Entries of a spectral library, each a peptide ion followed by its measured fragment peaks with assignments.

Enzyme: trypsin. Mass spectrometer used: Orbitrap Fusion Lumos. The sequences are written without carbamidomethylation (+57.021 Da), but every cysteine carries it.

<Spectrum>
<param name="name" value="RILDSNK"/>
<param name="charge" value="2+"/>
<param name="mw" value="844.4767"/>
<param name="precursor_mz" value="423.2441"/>
<mz>129.102 498.302 845.483 110.071 579.357 700.362 226.118 699.377 585.338 130.086 147.112 155.093 414.731 383.275 175.119 266.126 671.382 178.212 827.441 348.186 628.379 249.097 221.105 426.321 481.277 612.296 249.160 270.193 417.823 120.081 196.400 170.448 157.108 134.801 101.071 121.007 108.336 104.713</mz>
<intensity>1000 930 858 427 394 379 369 269 265 257 254 162 139 135 129 123 122 122 120 114 112 99 90 87 83 82 78 73 68 64 63 60 57 49 46 45 42 38</intensity>
<label>"y(1)-H2O" "b(4)" "p" "" "" "" "" "b(6)" "b(5)" "y(1)-NH3" "y(1)" "" "p-NH3^2" "b(3)" "" "" "y(6)-H2O" "" "" "y(3)" "" "" "" "" "b(4)-NH3" "" "" "b(2)" "" "" "" "" "" "" "" "" "" ""</label>
</Spectrum>
Est. probability: 95%

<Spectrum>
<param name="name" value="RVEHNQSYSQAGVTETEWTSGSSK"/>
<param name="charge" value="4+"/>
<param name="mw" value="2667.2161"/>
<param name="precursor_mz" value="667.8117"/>
<mz>1357.622 1300.599 1229.563 752.356 1211.549 566.277 982.445 1101.508 1014.471 1083.496 465.230 881.398 764.377 1118.533 1456.689 996.461 1340.599 851.412 1539.723 1111.488 159.091 231.097 1194.533 1428.696 1201.566 378.197 1283.578 986.477 203.102 522.277 1769.815 550.766 129.102 102.055 863.386 417.207 314.135 520.254 734.339 213.087</mz>
<intensity>1000 522 502 461 404 302 299 284 244 230 219 202 182 178 173 141 140 136 136 128 125 104 100 97 87 83 82 81 81 80 75 61 55 54 54 53 52 51 51 48</intensity>
<label>"b(12)" "b(11)" "b(10)" "y(7)" "b(10)-H2O" "y(6)" "y(9)" "b(9)" "b(8)" "b(9)-H2O" "y(5)" "y(8)" "b(6)" "" "b(13)" "b(8)-H2O" "b(12)-NH3" "b(7)" "b(14)-H2O" "y(10)" "imm(W)" "int. TE" "y(11)-H2O" "a(13)" "a(10)" "y(4)" "b(11)-NH3" "a(8)" "int. TE-CO" "b(4)" "b(16)-H2O" "" "y(1)-H2O" "imm(E)" "y(8)-H2O" "b(7)-H2O^2" "" "" "y(7)-H2O" "int. TE-H2O"</label>
</Spectrum>
Est. probability: 99%

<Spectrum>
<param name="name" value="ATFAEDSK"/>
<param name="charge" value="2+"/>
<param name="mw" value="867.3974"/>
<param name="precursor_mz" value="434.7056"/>
<mz>549.251 120.081 696.318 234.144 145.097 100.076 349.171 478.214 221.128 173.092 129.102 219.112 191.117 147.113 460.203 127.086 216.134 110.060 231.113 302.148 130.086 175.119 797.365 316.112 678.305 695.307 201.087 204.134 463.181 155.081 531.241 249.123 403.148 331.160 203.119 102.055 187.071 259.107 199.108 201.123</mz>
<intensity>1000 937 911 774 568 370 363 335 316 309 273 239 203 193 186 140 137 122 108 105 102 101 99 98 93 92 91 90 81 78 69 67 60 53 49 41 37 37 34 33</intensity>
<label>"y(5)" "imm(F)" "y(6)" "y(2)" "a(2)" "" "y(3)" "y(4)" "int. TF-CO" "b(2)" "y(1)-H2O" "int. FA" "int. FA-CO" "y(1)" "y(4)-H2O" "" "y(2)-H2O" "" "int. TF-H2O" "b(3)-H2O" "y(1)-NH3" "" "y(7)" "int. AED" "y(6)-H2O" "" "int. AE" "" "int. FAED" "b(2)-H2O" "y(5)-H2O" "int. TF" "int. AEDS" "y(3)-H2O" "" "imm(E)" "" "" "" ""</label>
</Spectrum>
Est. probability: 99%